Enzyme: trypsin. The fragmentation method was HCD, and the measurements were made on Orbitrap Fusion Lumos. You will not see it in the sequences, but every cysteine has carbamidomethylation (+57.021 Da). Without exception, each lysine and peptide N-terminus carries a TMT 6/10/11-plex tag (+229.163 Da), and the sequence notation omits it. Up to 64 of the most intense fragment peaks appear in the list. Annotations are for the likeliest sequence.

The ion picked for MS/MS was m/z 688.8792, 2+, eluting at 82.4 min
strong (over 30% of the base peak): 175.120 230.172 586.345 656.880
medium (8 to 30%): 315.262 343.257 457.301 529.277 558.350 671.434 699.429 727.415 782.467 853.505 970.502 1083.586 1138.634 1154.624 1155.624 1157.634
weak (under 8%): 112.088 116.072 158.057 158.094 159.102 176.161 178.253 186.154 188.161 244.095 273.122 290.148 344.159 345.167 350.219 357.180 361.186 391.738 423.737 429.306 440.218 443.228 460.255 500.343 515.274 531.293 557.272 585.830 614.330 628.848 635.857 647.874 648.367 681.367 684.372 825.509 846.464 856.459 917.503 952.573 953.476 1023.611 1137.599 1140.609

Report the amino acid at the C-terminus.
Arginine [R].

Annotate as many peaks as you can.
175.120 = y1 | 290.148 = y2 | 361.186 = y3 | 460.255 = y4 | 531.293 = y5 | 343.257 = b1 | 457.301 = b2 | 586.345 = b3 | 699.429 = b4 | 846.464 = b5 | 917.503 = b6 | 158.094 = y1-NH3 | 273.122 = y2-NH3 | 344.159 = y3-NH3 | 443.228 = y4-NH3 | 614.330 = y6-CH4SO | 727.415 = y7-CH4SO | 856.459 = y8-CH4SO | 970.502 = y9-CH4SO | 782.467 = b5-CH4SO | 853.505 = b6-CH4SO | 952.573 = b7-CH4SO | 1023.611 = b8-CH4SO | 1138.634 = b9-CH4SO | 315.262 = a1 | 429.306 = a2 | 558.350 = a3 | 671.434 = a4 | 656.880 = precursor-CH4SO^2 | 357.180 = NEI internal | 112.088 = imm(R-NH3) | 230.172 = cleaved tag

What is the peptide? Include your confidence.
LNEIM[Oxidation]AVADR (near certain)

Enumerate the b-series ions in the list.
b1, b2, b3, b4, b5 and b6.

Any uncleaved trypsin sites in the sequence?
Missed cleavages: none.